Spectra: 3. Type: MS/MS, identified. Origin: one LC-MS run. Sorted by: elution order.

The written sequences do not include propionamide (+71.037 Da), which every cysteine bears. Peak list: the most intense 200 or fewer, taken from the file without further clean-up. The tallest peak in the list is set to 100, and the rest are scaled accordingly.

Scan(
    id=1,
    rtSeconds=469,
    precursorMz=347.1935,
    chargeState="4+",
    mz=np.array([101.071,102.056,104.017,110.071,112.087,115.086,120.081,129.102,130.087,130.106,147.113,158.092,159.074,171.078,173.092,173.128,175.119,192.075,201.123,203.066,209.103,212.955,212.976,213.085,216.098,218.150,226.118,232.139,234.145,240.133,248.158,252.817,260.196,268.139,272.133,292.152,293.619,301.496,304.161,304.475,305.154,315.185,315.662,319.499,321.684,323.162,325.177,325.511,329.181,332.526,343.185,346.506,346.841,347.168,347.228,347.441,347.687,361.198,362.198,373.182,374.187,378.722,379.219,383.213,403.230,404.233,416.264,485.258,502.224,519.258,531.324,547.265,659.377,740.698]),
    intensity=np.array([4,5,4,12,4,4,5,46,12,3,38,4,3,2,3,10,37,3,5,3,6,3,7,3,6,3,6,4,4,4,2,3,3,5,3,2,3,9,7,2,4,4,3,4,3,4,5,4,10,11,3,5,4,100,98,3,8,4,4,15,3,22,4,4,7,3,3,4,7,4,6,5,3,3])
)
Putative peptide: TRDEKPQKVER (0.99)
Marked peaks:
  101.071 imm. Q
  102.056 imm. E
  112.087 imm. R-NH3
  158.092 y1-NH3
  175.119 y1
  252.817 y6+++
  304.161 y2
  315.662 b5++
  321.684 y5-NH3++
  373.182 b3
  374.187 b3 isotope
  378.722 y6++
  403.230 y3
  404.233 y3 isotope
  502.224 b4
  531.324 y4
  659.377 y5

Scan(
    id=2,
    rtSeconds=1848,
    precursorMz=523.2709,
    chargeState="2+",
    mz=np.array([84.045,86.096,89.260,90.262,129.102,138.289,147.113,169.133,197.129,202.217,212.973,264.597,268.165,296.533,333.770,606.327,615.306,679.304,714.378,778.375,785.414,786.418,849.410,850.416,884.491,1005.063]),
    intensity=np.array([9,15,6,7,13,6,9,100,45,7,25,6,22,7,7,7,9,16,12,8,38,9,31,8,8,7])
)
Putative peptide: PVAVEDIM(ox)R (0.90)
Marked peaks:
  84.045 imm. E-H2O
  86.096 imm. L/I
  169.133 a2
  197.129 b2
  268.165 b3
  615.306 y5-CH4SO
  679.304 y5
  714.378 y6-CH4SO
  778.375 y6
  785.414 y7-CH4SO
  786.418 y7-CH4SO isotope
  849.410 y7
  850.416 y7 isotope

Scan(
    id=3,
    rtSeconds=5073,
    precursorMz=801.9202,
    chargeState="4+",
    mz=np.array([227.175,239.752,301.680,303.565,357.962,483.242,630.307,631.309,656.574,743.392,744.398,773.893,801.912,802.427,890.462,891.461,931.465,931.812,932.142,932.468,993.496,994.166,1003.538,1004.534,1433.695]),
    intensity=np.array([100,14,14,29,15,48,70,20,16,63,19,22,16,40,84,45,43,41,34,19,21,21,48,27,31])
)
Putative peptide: LLADPSGTFGKETDLLLDDSLLFLFGNHR (0.90)
Marked peaks:
  227.175 b2
  483.242 y4
  630.307 y5
  631.309 y5 isotope
  743.392 y6
  744.398 y6 isotope
  773.893 y13++
  801.912 precursor++++
  890.462 y7
  891.461 y7 isotope
  931.465 y25+++
  993.496 y27+++
  1003.538 y8
  1004.534 y8 isotope
  1433.695 y12

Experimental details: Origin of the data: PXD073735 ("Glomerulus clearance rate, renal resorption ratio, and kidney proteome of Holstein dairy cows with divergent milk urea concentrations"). The sample is from Bos taurus. Recorded for this sample: strain: German Holstein; material: kidney cortex and medulla; medium: total mixed ration, 15% crude protein. Protease: trypsin. Measured on Q Exactive HF.